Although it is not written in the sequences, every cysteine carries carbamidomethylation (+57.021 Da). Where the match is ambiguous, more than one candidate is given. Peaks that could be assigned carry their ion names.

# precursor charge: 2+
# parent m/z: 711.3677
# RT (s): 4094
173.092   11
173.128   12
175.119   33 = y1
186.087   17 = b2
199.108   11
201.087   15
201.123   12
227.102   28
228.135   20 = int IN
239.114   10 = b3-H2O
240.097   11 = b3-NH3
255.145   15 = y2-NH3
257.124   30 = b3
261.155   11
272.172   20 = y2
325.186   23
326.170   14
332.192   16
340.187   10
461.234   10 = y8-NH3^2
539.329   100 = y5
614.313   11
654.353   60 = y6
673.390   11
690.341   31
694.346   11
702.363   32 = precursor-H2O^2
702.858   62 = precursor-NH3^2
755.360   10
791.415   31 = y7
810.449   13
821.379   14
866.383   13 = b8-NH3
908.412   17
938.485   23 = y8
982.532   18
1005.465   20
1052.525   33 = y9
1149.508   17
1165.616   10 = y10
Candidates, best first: {"QGAINFHDGPLPR": "99%"}
Chemical formula: C63H96N20O18
Calculated mass: 1420.7211 Da
Precursor mass error: -0.2 ppm
Explained intensity: 61%
Cleavages seen: 9 of 12
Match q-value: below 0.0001
Observed mass: 1420.721 Da
Order not shown by the fragments: Q1-G2, G9-L11

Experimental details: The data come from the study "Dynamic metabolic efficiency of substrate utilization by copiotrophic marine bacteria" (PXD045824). The study's record names Alteromonas macleodii and Ruegeria pomeroyi DSS-3. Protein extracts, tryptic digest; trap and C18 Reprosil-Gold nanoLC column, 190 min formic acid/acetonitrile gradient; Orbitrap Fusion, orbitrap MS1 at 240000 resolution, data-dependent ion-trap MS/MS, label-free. Recorded for this sample: strain: DSS-3; material: cells; medium: glucose + acetate. Digestion of the proteins employed trypsin. Instrument used: Orbitrap Fusion.